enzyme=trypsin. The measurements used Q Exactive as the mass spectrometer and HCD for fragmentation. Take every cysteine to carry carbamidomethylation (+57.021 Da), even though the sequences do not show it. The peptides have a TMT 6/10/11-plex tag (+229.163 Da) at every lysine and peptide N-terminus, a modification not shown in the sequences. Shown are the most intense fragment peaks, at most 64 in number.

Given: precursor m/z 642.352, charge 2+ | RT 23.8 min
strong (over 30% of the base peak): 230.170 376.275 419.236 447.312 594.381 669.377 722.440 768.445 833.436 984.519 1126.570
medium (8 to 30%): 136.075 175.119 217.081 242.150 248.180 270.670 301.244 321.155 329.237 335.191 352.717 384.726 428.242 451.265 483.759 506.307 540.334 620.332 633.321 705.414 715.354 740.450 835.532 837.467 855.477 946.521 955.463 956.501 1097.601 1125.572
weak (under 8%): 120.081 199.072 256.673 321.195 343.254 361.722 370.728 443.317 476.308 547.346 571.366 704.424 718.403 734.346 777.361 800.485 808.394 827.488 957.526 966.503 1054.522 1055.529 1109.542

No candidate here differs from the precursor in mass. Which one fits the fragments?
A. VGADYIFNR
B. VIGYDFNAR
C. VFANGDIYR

VFANGDIYR (C). Matching b and y ions: 3 for A, 3 for B and 10 for C.

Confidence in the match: firm
Identified fragments: 175.119: y1, 451.265: y3, 808.394: y7, 955.463: y8, 329.237: b1, 476.308: b2, 547.346: b3, 718.403: b5, 833.436: b6, 946.521: b7, 321.155: y2-NH3, 301.244: a1, 120.081: imm. F, 136.075: imm. Y, 230.170: whole tag